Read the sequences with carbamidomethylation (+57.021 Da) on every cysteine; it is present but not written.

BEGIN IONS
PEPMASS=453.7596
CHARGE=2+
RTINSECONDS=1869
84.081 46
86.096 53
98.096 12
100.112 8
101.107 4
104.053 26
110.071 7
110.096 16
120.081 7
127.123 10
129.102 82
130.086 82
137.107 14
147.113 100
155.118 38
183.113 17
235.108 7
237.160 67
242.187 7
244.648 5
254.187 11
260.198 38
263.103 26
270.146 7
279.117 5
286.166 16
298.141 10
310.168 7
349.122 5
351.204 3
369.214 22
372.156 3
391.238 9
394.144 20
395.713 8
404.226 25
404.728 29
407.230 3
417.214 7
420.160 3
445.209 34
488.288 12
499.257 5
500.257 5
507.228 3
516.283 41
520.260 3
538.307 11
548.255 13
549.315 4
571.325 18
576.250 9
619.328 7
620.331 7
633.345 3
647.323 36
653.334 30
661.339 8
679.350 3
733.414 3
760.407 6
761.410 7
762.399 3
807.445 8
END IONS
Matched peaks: -
Shortlist: not identified

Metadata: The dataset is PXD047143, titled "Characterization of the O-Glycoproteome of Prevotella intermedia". The sample was obtained from Prevotella intermedia ATCC 25611 = DSM 20706. Recorded for this sample: strain: ATCC 25611. Peptides were generated by digestion with trypsin. The mass spectrometer was Orbitrap Fusion Lumos.